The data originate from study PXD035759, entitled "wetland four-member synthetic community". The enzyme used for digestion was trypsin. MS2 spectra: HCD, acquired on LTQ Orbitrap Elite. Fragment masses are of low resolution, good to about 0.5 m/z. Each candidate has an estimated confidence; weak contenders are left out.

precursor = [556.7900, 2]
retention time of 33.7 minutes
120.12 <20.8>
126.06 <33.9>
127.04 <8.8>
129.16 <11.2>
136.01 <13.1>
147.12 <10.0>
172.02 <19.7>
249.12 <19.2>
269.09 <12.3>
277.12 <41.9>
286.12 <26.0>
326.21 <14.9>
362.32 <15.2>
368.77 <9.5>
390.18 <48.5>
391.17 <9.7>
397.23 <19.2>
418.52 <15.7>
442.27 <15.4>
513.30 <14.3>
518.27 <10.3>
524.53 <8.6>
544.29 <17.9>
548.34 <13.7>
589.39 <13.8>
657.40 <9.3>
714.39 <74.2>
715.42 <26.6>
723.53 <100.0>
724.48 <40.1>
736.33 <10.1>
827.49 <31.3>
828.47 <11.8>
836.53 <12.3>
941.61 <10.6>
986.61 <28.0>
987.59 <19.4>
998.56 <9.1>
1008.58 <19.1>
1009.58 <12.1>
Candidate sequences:
1) NGNIGLFSYK	99%
Chemical formula: C51H77N13O15
Calculated mass: 1111.5662 Da
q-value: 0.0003
Protein's organism: Ruminiclostridium cellulolyticum
Observed mass: 1111.565 Da
Labelled peaks: 147.12 [y1], 397.23 [y3], 544.29 [y4], 657.40 [y5], 714.39 [y6], 827.49 [y7], 941.61 [y8], 998.56 [y9], 172.02 [b2], 286.12 [b3], 129.16 [y1-H2O], 269.09 [b3-NH3], 120.12 [immonium F], 136.01 [immonium Y], 715.42 [y6 M+1], 828.47 [y7 M+1]